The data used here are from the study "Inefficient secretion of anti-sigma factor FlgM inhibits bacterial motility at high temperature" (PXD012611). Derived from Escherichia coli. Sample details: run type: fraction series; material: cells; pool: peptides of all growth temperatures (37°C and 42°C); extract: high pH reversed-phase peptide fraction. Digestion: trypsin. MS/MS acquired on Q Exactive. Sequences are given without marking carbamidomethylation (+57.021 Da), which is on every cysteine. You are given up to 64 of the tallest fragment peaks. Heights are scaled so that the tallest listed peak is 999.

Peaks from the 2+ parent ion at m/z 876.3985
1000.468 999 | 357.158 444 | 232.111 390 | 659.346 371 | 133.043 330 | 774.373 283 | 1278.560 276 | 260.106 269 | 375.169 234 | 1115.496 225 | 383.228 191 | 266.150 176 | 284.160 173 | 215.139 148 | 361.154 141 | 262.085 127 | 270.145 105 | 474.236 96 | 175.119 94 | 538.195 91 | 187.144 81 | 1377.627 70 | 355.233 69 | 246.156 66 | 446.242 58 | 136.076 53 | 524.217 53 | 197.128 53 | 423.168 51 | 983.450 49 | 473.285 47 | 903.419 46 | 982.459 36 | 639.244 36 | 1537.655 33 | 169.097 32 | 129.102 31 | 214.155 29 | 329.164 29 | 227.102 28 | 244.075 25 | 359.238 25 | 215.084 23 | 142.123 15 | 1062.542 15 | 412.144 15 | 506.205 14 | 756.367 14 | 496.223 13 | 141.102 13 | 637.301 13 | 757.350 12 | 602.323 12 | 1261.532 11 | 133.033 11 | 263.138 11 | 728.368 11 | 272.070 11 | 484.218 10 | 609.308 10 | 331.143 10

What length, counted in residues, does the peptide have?
It contains 15 residues.

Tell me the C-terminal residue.
Arginine, written R.

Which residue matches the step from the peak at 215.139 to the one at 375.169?
The gap comes to 160.030. The residue that fits is cysteine (C) with carbamidomethylation, residue mass 160.031.

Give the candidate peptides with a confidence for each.
ITCVYDPEN[+0.9840]GENIAR
Estimated probability: 99%
Also possible: none close

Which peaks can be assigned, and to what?
133.043: C(cam) immonium, 136.076: Y immonium, 175.119: y1, 187.144: a2, 197.128: b2-H2O, 215.139: b2, 227.102: int. PE, 232.111: int. CV-CO, 244.075: int. TC-H2O, 246.156: y2, 260.106: int. CV, 262.085: int. TC, 263.138: int. VY, 357.158: b3-H2O, 359.238: y3, 361.154: int. TCV, 375.169: b3, 423.168: int. CVY, 446.242: a4, 473.285: y4, 474.236: b4, 524.217: int. TCVY, 538.195: int. CVYD, 602.323: y5, 609.308: a5, 637.301: b5, 659.346: y6, 756.367: y7-H2O, 757.350: y7-NH3, 774.373: y7, 903.419: y8, 982.459: y9-H2O, 983.450: y9-NH3, 1000.468: y9, 1115.496: y10, 1261.532: y11-NH3, 1278.560: y11, 1377.627: y12, 1537.655: y13